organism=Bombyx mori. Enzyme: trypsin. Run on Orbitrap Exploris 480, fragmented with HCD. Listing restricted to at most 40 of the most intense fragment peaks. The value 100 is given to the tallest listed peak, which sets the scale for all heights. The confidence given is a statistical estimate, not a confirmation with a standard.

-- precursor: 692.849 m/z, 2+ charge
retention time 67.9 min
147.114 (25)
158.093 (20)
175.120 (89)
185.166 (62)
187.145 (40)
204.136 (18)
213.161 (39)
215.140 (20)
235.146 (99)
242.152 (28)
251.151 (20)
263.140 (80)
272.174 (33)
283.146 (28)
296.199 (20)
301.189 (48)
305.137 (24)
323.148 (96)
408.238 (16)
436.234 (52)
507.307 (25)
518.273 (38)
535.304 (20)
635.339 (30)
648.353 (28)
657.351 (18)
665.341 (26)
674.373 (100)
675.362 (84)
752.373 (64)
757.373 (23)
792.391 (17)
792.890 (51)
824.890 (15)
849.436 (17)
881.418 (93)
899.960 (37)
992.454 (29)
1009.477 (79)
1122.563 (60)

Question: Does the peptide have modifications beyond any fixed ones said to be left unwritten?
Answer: No reportable modification.

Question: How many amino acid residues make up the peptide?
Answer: It has 12 residues.

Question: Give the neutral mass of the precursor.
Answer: Computed: 1383.683 Da. Method: (m/z − 1.00728) × 2.

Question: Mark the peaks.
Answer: 158.093 = y1-NH3 | 175.120 = y1 | 235.146 = a2 | 263.140 = b2 | 518.273 = y5 | 665.341 = y6 | 752.373 = y7 | 881.418 = y8 | 992.454 = y9-NH3 | 1009.477 = y9 | 1122.563 = y10

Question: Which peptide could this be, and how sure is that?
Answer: VYLQESFGNATR
How sure: high

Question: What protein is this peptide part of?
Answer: Serine/threonine-protein phosphatase 2A activator (A0A8R2AJX9), residues 140 to 151 (shared; other genes: 1).

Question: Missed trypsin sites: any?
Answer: Zero missed sites.

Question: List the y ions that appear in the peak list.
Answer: y1, y5, y6, y7, y8, y9 and y10.

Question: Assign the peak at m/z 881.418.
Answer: The peak at m/z 881.418 comes from y8, that is, the last 8 residues (ESFGNATR), charge 1+.